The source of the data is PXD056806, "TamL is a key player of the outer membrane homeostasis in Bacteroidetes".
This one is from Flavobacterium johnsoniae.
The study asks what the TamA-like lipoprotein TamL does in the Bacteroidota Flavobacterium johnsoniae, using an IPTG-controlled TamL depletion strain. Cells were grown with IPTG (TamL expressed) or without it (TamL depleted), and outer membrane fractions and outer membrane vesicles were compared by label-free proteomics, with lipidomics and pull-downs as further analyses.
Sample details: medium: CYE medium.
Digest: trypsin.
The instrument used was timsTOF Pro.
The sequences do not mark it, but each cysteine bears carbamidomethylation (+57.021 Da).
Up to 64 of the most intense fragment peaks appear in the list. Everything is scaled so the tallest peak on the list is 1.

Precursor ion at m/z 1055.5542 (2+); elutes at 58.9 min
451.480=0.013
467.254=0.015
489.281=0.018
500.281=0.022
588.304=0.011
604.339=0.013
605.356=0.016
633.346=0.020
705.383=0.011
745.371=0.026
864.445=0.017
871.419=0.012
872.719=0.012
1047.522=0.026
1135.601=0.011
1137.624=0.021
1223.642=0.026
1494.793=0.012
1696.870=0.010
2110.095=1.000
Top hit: VVNTAFAGQSTGLVFEGEKR (60%)
Assignments: 467.254: b5-H2O | 489.281: y4 | 864.445: y7 | 871.419: b9-NH3 | 1135.601: y10 | 1696.870: y16 | 2110.095: prec